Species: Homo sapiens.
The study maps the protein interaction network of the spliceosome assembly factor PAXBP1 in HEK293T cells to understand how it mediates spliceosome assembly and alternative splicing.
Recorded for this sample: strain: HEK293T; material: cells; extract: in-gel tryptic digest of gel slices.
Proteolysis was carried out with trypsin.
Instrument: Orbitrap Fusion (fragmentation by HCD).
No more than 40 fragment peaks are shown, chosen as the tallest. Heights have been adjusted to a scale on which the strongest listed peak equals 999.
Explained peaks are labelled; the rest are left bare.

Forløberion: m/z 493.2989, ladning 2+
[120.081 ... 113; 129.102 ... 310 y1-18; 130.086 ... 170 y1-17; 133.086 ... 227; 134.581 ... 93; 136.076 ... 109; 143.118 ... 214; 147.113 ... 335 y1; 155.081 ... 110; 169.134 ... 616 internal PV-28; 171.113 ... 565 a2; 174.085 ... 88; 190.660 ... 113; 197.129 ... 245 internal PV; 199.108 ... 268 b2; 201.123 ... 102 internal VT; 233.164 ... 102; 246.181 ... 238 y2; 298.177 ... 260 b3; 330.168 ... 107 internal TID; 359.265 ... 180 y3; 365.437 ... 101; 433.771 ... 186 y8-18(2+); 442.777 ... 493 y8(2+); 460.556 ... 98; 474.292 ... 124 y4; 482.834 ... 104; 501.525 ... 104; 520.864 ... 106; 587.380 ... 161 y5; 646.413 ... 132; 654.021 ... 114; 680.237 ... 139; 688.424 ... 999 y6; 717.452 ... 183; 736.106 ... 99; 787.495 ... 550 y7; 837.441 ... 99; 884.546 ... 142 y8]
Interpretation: TPVTIDLVK (prob. 0.99)
Calculated monoisotopic mass: 984.5855 Da | Error: -2.3 ppm | Bond coverage: 8 of 8 | Taxon: Homo sapiens | Precursor neutral mass: 984.583 Da | Cleavage: one end was not made by the enzyme | Stretches of unproven order: none